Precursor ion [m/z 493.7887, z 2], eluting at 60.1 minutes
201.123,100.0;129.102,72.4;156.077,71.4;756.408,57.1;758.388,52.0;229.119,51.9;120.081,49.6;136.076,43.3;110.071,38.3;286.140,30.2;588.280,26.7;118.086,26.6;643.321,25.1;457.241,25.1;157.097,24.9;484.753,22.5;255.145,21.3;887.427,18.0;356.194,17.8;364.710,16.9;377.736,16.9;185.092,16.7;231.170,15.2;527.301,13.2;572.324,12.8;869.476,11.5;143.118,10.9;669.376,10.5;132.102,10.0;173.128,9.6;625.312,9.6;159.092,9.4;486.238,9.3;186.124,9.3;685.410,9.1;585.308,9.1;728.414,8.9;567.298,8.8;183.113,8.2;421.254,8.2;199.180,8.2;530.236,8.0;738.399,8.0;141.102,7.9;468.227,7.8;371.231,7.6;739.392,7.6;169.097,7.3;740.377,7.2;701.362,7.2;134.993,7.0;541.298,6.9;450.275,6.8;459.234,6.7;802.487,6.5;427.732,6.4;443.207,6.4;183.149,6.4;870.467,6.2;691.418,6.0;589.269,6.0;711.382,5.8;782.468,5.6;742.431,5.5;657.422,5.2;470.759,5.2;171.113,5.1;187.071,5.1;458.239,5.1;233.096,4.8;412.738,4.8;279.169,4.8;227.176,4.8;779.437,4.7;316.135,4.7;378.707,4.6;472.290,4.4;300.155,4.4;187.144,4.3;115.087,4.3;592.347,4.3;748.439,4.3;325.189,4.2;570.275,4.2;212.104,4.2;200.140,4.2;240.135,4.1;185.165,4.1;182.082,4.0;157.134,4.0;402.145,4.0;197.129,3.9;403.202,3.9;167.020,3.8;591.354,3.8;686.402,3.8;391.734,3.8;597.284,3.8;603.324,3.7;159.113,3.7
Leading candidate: SPNCKLLIV [firm, 99%]
Elemental formula: C44H79N11O12S
Calculated monoisotopic mass: 985.5630 Da
Precursor mass error: -0.2 ppm
Explained intensity: 17%
Cleavages seen: 7 of 8
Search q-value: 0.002
From protein: L-lactate dehydrogenase A chain (LDHA, P00338)
Stretches of unproven order: N3-C4
Fragment ions: 118.086 (y1) | 157.097 (a2) | 185.092 (b2) | 231.170 (y2) | 378.707 (b7++) | 402.145 (b4) | 450.275 (y8++) | 530.236 (b5) | 625.312 (b6-H2O) | 643.321 (b6) | 728.414 (a7) | 738.399 (b7-H2O) | 739.392 (b7-NH3) | 756.408 (b7) | 802.487 (y7)

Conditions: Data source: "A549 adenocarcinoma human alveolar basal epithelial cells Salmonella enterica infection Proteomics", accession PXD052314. Organisms in this study: Escherichia coli and Homo sapiens. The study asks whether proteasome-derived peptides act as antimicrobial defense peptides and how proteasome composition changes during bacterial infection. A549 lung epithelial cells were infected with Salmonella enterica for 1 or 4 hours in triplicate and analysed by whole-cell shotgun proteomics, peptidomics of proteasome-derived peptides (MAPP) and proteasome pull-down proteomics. The sample: strain: A549; material: cells. No protease was used to prepare these peptides. Acquired on Orbitrap Exploris 480 with HCD.